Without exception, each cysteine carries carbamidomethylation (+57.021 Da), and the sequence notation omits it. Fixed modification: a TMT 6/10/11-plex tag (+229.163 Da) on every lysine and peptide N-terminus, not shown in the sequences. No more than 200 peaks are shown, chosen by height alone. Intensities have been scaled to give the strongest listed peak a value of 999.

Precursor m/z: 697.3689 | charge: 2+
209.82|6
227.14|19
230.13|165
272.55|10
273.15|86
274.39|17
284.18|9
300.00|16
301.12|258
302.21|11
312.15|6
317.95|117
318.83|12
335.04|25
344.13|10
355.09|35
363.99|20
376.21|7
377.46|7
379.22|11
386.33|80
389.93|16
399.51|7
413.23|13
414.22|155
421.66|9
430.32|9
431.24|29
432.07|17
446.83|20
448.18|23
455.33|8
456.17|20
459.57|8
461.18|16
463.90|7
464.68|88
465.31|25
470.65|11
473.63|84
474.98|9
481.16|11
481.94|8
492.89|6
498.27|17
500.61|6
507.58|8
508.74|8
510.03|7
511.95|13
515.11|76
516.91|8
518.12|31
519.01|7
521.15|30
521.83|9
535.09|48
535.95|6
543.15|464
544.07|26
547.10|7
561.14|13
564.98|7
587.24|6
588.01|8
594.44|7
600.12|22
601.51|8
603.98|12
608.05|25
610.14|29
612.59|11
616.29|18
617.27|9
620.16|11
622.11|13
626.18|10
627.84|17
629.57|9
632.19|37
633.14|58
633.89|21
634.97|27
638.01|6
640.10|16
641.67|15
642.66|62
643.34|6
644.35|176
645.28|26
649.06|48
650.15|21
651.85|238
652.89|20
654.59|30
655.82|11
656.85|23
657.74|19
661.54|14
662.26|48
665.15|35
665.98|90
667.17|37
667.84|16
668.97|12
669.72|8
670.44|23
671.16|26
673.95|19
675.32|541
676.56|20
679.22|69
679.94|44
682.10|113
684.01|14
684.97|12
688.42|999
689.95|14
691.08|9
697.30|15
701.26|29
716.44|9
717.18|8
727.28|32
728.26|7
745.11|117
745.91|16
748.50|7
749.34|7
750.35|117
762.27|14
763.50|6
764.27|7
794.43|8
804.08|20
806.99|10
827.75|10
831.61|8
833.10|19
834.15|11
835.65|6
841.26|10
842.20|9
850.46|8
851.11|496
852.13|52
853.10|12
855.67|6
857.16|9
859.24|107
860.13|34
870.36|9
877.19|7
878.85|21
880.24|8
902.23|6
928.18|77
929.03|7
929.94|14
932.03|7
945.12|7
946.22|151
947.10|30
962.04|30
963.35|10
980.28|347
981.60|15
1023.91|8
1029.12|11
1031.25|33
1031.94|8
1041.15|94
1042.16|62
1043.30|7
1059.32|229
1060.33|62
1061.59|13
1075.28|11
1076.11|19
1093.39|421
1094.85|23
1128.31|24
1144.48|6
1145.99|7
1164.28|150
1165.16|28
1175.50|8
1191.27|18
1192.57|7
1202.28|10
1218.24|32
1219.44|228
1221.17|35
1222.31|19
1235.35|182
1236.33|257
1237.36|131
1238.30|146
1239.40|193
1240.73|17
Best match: ALETTNSLCR, probability 99%
Modified residues: only the fixed ones | Elemental formula: C54[13C]4H101N16[15N]O20S | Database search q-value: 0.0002 | Organism: Mus musculus | Observed mass: 1392.723 Da | Peptide ends: one end was not made by the enzyme
Peak annotations: a1 273.15, b1 301.12, y2-NH3 317.95, y2 335.04, a2 386.33, b2 414.22, y3 448.18, a3 515.11, y4-NH3 518.12, y4-NH3 isotope 519.01, y4 535.09, y4 isotope 535.95, b3 543.15, b3 isotope 544.07, y5-NH3 632.19, b4 644.35, b4 isotope 645.28, y5 649.06, y5 isotope 650.15, prec-H2O 2+ 688.42, b5-H2O 727.28, b5-H2O isotope 728.26, b5 745.11, y6 750.35, y7 851.11, y7 isotope 852.13, b6 859.24, b6 isotope 860.13, b7-H2O 928.18, b7-H2O isotope 929.03, b7 946.22, b7 isotope 947.10, y8 980.28, b8 1059.32, b8 isotope 1060.33, y9 1093.39, b9 1219.44

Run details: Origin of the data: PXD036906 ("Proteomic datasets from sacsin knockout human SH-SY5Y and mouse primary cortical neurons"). Biological source: Mus musculus. Digestion: trypsin. Ion dissociation was performed by CID. Fragment m/z values are accurate only to about 0.5.